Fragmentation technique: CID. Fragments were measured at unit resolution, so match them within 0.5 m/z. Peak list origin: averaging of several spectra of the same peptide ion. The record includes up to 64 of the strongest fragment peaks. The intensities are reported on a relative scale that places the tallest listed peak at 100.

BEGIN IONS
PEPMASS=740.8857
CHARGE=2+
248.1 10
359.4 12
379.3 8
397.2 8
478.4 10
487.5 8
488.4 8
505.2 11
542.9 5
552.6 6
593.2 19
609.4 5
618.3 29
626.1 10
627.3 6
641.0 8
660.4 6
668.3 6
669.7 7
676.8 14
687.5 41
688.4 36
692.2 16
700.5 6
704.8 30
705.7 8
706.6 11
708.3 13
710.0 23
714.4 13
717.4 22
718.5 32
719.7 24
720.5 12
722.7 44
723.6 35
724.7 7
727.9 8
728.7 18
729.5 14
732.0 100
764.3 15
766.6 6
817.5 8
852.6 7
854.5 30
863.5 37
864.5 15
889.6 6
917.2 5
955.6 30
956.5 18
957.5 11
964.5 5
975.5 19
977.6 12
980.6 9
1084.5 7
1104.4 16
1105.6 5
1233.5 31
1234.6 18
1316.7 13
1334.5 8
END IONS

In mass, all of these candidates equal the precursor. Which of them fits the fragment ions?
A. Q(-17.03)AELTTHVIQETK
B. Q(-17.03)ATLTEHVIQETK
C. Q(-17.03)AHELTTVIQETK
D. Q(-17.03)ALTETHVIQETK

D
Matched b and y ions per candidate: 17 for A, 18 for B, 13 for C and 21 for D.

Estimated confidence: near certain, 99%
Assignments:
y2 248.1
y6++ 359.4
b4-H2O 379.3
b4 397.2
y8++ 478.4
y4 505.2
y9++ 542.9
y10++ 593.2
b6-H2O 609.4
y5 618.3
y11-H2O++ 641.0
y6-NH3 700.5
y6 717.4
precursor-H2O++ 732.0
b7 764.3
y7 854.5
b8 863.5
b8 M+1 864.5
y8 955.6
y8 M+1 956.5
y9 1084.5
b10 1104.4
b10 M+1 1105.6
b11 1233.5
b11 M+1 1234.6
b12-H2O 1316.7
b12 1334.5